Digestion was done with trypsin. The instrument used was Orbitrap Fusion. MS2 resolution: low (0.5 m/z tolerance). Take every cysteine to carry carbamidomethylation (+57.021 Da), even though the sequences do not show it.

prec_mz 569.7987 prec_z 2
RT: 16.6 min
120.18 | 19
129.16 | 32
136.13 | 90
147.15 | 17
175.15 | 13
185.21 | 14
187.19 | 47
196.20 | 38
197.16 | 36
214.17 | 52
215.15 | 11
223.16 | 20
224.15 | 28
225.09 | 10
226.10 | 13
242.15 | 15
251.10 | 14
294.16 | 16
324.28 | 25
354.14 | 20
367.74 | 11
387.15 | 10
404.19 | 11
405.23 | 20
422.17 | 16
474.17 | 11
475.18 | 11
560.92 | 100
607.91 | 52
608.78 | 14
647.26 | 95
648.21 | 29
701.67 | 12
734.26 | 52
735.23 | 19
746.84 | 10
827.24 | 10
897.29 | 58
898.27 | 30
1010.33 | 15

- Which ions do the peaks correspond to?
  * 147.15 = y1 +K
* 294.16 = y2 +F
* 422.17 = y3 +Q
* 647.26 = y5 +PQ
* 324.28 = y5++
* 734.26 = y6 +S
* 367.74 = y6++
* 897.29 = y7 +Y
* 1010.33 = y8 +L
* 242.15 = b2 +QL
* 405.23 = b3 +Y
* 129.16 = y1-H2O
* 404.19 = y3-H2O
* 224.15 = b2-H2O
* 387.15 = b3-H2O
* 474.17 = b4-H2O
* 827.24 = b7-H2O
* 214.17 = a2
* 560.92 = parent-H2O++
* 120.18 = F immonium
* 136.13 = Y immonium
* 648.21 = y5 iso1
* 735.23 = y6 iso1
* 898.27 = y7 iso1

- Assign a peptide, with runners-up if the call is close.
  * QLYSPQQFK - 0.99

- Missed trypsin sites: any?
  No missed sites.

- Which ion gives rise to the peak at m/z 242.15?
  m/z 242.15: b2, the first 2 residues (QL), charge 1+.

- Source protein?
  Activator 1 subunit 5 (RfC3, Q9VKW3, Drosophila melanogaster), residues 67 to 75.

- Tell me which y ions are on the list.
  y1, y2, y3, y5, y6, y7 and y8.